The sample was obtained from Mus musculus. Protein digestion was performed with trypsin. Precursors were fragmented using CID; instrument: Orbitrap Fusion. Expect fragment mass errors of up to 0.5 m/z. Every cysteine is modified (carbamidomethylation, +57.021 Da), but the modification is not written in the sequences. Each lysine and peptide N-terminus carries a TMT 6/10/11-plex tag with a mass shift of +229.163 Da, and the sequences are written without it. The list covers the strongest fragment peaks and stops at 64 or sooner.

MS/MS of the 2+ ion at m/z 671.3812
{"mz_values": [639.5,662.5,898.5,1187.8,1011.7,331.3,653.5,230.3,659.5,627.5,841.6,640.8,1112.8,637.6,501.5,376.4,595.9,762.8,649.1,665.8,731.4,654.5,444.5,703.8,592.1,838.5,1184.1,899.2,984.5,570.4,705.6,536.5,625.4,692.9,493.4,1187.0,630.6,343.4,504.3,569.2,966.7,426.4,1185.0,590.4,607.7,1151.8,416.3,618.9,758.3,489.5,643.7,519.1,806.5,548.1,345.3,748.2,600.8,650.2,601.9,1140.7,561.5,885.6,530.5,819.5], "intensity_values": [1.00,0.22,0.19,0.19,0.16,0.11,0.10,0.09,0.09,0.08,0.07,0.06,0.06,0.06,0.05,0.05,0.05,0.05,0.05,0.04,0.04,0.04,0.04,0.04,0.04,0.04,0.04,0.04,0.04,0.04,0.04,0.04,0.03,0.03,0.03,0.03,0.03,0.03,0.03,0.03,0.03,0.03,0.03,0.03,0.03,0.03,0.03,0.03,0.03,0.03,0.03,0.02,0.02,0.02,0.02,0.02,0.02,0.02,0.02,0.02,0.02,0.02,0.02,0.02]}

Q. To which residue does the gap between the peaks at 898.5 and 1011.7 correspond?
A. Observed difference: 113.2. Matching residue: leucine or isoleucine (L/I). Residue mass: 113.1.

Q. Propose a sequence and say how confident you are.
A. TIGGFTCK
Est. probability: 0.95

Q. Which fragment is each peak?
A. 331.3 is b1+, 376.4 is y1+, 426.4 is b2-H2O+, 444.5 is b2+, 501.5 is b3+, 530.5 is a4+, 536.5 is y2+, 637.6 is y3+, 662.5 is parent-H2O++, 705.6 is b5+, 806.5 is b6+, 841.6 is y5+, 898.5 is y6+, 966.7 is b7+, 1011.7 is y7+

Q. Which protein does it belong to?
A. Fibrillin-1 (Fbn1, Q61554), residues 2505 to 2512; the same sequence is also encoded elsewhere (other genes: 1).